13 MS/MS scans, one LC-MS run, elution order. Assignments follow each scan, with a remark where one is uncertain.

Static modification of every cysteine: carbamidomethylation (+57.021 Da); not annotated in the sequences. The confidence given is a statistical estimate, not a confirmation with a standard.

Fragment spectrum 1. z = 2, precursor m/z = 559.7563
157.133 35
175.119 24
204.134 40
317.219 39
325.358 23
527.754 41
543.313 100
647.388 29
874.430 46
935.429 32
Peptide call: M(ox)PSEDPELGK (90%)
Source protein: Protein translocase subunit SecF (secF, Q9HXI2)
Protein's organism: Pseudomonas aeruginosa
Fragment annotation:
y_2: 204.13
y_3: 317.22
parent-64^2: 527.75
y_5: 543.31
y_8: 874.43

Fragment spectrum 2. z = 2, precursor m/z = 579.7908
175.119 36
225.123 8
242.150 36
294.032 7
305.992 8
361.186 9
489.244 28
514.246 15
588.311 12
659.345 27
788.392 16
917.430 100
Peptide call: LQEEAVQADR (99%)
Source protein: Probable chromosome-partitioning protein ParB (spoOJ, Q9HT12)
Protein's organism: Pseudomonas aeruginosa
Fragment annotation:
y_1: 175.12
b_2-17: 225.12
b_2: 242.15
y_3: 361.19
y_4: 489.24
y_9-18^2: 514.25
y_5: 588.31
y_6: 659.35
y_7: 788.39
y_8: 917.43

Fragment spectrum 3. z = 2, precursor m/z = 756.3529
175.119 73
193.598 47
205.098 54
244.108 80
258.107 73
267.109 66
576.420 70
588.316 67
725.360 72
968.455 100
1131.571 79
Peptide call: GWNSVNEHGQLDR (90%)
Source protein: Probable glycosyltransferase WbpH (wbpH, G3XD85)
Protein's organism: Pseudomonas aeruginosa
Fragment annotation:
y_1: 175.12
b_2: 244.11
internal-EH: 267.11
y_5: 588.32
y_8: 968.46

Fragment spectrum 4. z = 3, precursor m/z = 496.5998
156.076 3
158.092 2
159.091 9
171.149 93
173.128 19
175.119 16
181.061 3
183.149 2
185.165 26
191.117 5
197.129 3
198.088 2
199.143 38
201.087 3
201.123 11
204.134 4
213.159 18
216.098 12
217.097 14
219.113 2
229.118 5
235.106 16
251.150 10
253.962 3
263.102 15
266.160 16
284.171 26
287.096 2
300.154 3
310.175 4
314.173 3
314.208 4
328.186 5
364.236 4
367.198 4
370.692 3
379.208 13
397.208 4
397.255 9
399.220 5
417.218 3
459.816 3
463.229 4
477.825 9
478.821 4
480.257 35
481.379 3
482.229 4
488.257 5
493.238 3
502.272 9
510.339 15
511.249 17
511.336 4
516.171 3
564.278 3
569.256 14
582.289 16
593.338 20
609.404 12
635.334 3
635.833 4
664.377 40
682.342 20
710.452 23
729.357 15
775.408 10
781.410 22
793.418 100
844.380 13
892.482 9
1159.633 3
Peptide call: LSQDNGYTVLLHK (90%)
Source protein: Peptidoglycan-binding protein CsiV (PA3003, Q9HZK2)
Protein's organism: Pseudomonas aeruginosa
Fragment annotation:
a_2: 173.13
b_2: 201.12
y_2-18: 266.16
y_2: 284.17
y_3: 397.26
y_4: 510.34
y_5: 609.40
y_11-18^2: 635.33
y_11-18^2+i: 635.83
y_6: 710.45
Probable co-eluting peptide: VVEAITGFR [z=2] - y_1 175.12, b_2 199.14, b_3 328.19, y_3 379.21, b_4 399.22, y_4 480.26, y_5 593.34, y_6 664.38, y_7 793.42, y_8 892.48

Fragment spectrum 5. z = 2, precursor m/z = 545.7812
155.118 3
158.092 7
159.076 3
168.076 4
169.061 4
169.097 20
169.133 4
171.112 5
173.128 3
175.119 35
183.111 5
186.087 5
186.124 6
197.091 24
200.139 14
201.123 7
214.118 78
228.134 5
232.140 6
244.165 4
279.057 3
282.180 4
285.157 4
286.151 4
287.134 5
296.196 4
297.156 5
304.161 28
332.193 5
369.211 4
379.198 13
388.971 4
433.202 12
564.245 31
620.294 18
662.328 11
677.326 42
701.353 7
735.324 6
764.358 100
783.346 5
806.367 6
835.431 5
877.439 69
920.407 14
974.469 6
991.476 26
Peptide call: VNLSLMEER (99%)
Source protein: Peptide chain release factor 3 (prfC, Q9HXB0)
Protein's organism: Pseudomonas aeruginosa
Fragment annotation:
y_1-17: 158.09
internal-LS-28: 173.13
y_1: 175.12
internal-LS-18: 183.11
a_2: 186.12
b_2-17: 197.09
internal-NL-28: 200.14
internal-LS: 201.12
b_2: 214.12
internal-NL: 228.13
y_2-18: 286.15
y_2-17: 287.13
y_2: 304.16
y_3: 433.20
y_4: 564.25
y_5: 677.33
y_6: 764.36
y_7: 877.44
y_8: 991.48

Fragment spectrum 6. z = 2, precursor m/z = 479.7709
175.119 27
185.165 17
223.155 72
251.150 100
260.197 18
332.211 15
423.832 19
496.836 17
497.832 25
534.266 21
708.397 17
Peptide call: HLVDSFKI (90%)
Source protein: Methyl-accepting chemotaxis protein PctC (pctC, Q9HW93)
Protein's organism: Pseudomonas aeruginosa
Fragment annotation:
a_2: 223.16
b_2: 251.15
y_2: 260.20
b_3-18: 332.21
b_5-18: 534.27
y_6: 708.40

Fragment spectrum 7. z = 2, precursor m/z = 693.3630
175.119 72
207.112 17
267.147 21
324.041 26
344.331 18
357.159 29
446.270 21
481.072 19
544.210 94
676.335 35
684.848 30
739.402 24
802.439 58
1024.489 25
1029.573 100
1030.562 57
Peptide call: CPVNINTGELIR (90%)
Source protein: D-lactate dehydrogenase (cytochrome) (PA4772, Q9HV36)
Protein's organism: Pseudomonas aeruginosa
Fragment annotation:
y_1: 175.12
b_3: 357.16
parent-17^2: 684.85
y_7: 802.44
y_9: 1029.57

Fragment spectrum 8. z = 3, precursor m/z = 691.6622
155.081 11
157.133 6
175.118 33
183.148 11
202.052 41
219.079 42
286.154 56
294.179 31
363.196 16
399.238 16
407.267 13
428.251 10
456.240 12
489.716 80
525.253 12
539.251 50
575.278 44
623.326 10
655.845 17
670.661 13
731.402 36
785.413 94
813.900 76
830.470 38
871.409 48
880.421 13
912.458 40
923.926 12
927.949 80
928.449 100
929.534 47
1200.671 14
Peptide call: AM(ox)LDGSGDREISTTMAFVR (90%)
Source protein: Pyruvate dehydrogenase E1 component (aceE, Q59637)
Protein's organism: Pseudomonas aeruginosa
Fragment annotation:
b_2-64: 155.08
y_1: 175.12
b_2: 219.08
y_5: 623.33
y_11^2: 655.85
y_15^2: 813.90
y_16^2: 871.41
y_8: 912.46
y_17^2: 927.95
y_17^2+i: 928.45

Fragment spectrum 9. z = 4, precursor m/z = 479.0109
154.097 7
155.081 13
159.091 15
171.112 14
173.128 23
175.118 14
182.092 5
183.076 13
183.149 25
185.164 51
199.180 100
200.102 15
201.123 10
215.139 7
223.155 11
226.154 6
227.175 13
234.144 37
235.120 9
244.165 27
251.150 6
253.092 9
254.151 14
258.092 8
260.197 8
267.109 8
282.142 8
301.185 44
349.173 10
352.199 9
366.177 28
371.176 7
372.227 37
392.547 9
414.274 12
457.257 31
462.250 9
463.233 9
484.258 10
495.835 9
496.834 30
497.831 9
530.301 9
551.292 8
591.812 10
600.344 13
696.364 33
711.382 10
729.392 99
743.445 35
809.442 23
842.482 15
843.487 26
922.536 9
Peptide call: QAVAQAAVDHILPHLDSK (90%)
Source protein: Ribose-5-phosphate isomerase A (rpiA, Q9I6G1)
Protein's organism: Pseudomonas aeruginosa
Fragment annotation:
b_2-18: 182.09
b_2-17: 183.08
b_2: 200.10
y_2: 234.14
b_3-17: 282.14
y_3: 349.17
b_4-18: 352.20
y_4: 462.25
y_9^2: 530.30
b_6-18: 551.29
y_6: 696.36
y_7: 809.44
y_8: 922.54

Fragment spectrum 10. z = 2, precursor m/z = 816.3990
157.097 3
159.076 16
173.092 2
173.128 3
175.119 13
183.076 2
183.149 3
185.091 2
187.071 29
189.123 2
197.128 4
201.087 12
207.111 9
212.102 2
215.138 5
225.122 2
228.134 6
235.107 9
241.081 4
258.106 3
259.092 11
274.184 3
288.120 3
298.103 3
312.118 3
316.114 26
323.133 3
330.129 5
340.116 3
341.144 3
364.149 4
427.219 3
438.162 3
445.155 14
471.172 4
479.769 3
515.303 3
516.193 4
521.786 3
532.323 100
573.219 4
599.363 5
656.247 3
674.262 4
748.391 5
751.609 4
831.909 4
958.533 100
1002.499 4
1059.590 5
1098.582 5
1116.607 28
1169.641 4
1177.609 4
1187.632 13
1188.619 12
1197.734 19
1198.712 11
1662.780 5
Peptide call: DAEEAGTPLTDPLFR (99%)
Source protein: DNA translocase FtsK (ftsK, Q9I0M3)
Protein's organism: Pseudomonas aeruginosa
Fragment annotation:
a_2: 159.08
internal-AE-28: 173.09
y_1: 175.12
internal-AE-18: 183.08
b_2: 187.07
internal-LT-18: 197.13
internal-AE: 201.09
internal-LT: 215.14
internal-EE-18: 241.08
internal-EAG: 258.11
internal-EE: 259.09
a_3: 288.12
b_3-18: 298.10
internal-AEE-18: 312.12
b_3: 316.11
internal-AEE: 330.13
internal-PLTD: 427.22
b_4: 445.16
y_8^2: 479.77
y_4-17: 515.30
b_5: 516.19
y_9-17^2: 521.79
y_4: 532.32
b_6: 573.22
b_7-18: 656.25
b_7: 674.26
y_6: 748.39
y_8: 958.53
y_9: 1059.59
y_10-18: 1098.58
y_10: 1116.61
y_11-18: 1169.64
y_11: 1187.63

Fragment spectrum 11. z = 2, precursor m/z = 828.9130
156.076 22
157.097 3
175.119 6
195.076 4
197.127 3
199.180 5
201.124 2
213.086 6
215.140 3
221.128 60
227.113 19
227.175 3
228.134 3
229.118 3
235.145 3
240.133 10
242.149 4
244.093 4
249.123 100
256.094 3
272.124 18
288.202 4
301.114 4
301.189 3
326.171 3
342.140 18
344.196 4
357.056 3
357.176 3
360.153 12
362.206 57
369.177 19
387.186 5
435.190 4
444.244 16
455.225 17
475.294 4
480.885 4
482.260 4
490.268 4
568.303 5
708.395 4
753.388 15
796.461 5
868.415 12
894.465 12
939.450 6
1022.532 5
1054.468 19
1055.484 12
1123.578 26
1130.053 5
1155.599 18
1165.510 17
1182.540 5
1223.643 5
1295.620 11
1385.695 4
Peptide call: DGVYVTQADITATFR (90%)
Source protein: Lipoprotein (PA4639, Q9HVF2)
Protein's organism: Pseudomonas aeruginosa
Fragment annotation:
y_1: 175.12
b_3: 272.12
b_4: 435.19
y_6: 708.40
y_8: 894.47
y_9: 1022.53
y_10: 1123.58
y_12: 1385.70

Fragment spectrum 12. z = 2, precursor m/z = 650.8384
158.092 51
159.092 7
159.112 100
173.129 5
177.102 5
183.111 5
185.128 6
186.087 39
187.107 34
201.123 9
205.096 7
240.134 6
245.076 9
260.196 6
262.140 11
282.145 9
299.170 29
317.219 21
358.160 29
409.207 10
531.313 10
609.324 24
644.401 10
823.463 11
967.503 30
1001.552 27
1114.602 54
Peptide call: SVFGSTISLFDK (90%)
Source protein: O-succinylhomoserine sulfhydrylase (metZ, P55218)
Protein's organism: Pseudomonas aeruginosa
Fragment annotation:
a_2: 159.11
b_2: 187.11
y_2: 262.14
y_3: 409.21
y_5: 609.32
y_7: 823.46
y_9: 967.50
Probable co-eluting peptide: NALDELIVDGIK [z=2] - b_2 186.09, y_2 260.20, b_3 299.17, y_3 317.22, y_5 531.31, y_6 644.40, y_9 1001.55

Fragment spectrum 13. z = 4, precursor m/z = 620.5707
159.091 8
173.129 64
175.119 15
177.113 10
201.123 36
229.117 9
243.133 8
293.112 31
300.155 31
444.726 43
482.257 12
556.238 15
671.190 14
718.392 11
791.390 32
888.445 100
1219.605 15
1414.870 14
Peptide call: SILEGILLDTMYEIPSQQDVSK (60%)
Fragment annotation:
a_2: 173.13
b_2: 201.12
internal-LD: 229.12
internal-LE: 243.13
internal-YE: 293.11
internal-LEG: 300.16
y_8^2: 444.73
b_5-18: 482.26
internal-PSQQD: 556.24
y_7: 791.39
y_8: 888.45

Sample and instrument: The material is from Pseudomonas aeruginosa PAO1. Sample conditions: material: cells; medium: M9 minimal medium; time: 16 h (mid-log phase). The enzyme used for digestion was trypsin. MS/MS acquired on Q Exactive.